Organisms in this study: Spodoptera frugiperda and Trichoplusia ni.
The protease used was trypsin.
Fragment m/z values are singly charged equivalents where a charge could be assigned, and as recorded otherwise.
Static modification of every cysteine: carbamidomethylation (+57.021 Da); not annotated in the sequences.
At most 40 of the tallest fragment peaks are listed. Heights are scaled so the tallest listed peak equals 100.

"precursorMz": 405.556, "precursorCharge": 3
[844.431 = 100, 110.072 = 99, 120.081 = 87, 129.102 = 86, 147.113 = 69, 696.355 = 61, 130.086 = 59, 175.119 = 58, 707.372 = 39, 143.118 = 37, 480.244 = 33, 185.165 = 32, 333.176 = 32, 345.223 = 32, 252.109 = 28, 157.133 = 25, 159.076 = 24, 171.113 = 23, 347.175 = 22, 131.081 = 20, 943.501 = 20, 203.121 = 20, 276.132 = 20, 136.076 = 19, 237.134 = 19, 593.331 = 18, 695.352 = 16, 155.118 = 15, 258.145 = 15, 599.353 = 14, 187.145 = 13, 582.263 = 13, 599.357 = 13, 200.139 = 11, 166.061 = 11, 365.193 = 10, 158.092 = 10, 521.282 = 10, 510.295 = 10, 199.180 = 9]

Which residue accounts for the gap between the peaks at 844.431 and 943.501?
Measured gap 99.070 versus residue mass 99.068: a match to valine (V).

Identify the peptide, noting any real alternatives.
TGLVHNIFGEK
Reliability: confident

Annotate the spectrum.
mz,ion
110.072,immonium H
120.081,immonium F
129.102,y1-H2O
130.086,y1-NH3
131.081,a2
143.118,GL-CO internal
147.113,y1
159.076,b2
171.113,GL internal
237.134,VH internal
252.109,HN internal
258.145,y2-H2O
333.176,y3
365.193,HNI internal
480.244,y4
593.331,y5
707.372,y6
844.431,y7
943.501,y8

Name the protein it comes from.
Ankyrin-3 isoform X1 (LOC118280717, A0A9R0DXM4, Spodoptera frugiperda), residues 1906 to 1916 (other genes whose proteins hold it: 1).

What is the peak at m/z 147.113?
Peak m/z 147.113 -> y1: the last residue (K), charge 1+.

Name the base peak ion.
The signal at m/z 844.431 corresponds to y7, namely the last 7 residues (HNIFGEK), charge 1+.